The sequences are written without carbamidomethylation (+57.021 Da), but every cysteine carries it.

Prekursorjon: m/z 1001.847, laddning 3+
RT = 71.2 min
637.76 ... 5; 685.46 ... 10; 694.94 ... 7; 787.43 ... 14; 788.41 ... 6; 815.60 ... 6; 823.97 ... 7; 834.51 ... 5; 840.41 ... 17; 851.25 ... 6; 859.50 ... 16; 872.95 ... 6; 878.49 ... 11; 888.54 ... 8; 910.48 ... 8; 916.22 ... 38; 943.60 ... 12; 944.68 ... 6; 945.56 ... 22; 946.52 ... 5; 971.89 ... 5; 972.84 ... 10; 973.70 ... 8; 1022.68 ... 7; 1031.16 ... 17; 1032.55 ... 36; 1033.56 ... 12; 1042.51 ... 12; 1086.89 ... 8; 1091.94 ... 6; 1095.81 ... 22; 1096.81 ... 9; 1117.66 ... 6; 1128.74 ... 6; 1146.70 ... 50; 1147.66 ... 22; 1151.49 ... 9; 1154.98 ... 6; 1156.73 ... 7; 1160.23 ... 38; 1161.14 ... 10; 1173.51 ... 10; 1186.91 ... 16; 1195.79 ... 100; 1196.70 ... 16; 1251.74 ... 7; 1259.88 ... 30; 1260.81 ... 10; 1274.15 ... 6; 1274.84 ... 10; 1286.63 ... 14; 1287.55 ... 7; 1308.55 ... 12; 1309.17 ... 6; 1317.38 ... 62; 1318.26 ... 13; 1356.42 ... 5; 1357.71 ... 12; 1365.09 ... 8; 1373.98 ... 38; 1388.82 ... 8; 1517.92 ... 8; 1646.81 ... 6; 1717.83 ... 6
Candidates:
  AWIDKAEEVMLAEENKNSGTSALEVLR (99%)
Molecular formula: C129H211N35O45S; Intensity explained: 76%; Measured neutral mass: 3002.519 Da; Residues the ladder does not order: A1-W2, S21-E24, V25-R27
Marked peaks: y7+ 787.43; y8+ 888.54; y9+ 945.56; y10+ 1032.55; y11+ 1146.70; y12+ 1274.84; y13+ 1388.82; y13++ 694.94; y14+ 1517.92; y15+ 1646.81; y15++ 823.97; y16+ 1717.83; y16++ 859.50; y17++ 916.22; y19++ 1031.16; y20++ 1095.81; y21++ 1160.23; y22++ 1195.79; y23++ 1259.88; y23+++ 840.41; y24++ 1317.38; y24+++ 878.49; y25++ 1373.98; b6+ 685.46; b8+ 943.60; b9+ 1042.51; b10+ 1173.51; b11+ 1286.63; b12+ 1357.71; b24++ 1309.17; y7+ iso1 788.41; b8+ iso1 944.68; y9+ iso1 946.52; y10+ iso1 1033.56; y11+ iso1 1147.66; b11+ iso1 1287.55

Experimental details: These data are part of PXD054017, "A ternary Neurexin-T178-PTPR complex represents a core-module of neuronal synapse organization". The study's record names Mus musculus and Rattus norvegicus. Protein digestion was performed with trypsin. Fragmentation used: CID. Fragment masses are of low resolution, good to about 0.5 m/z.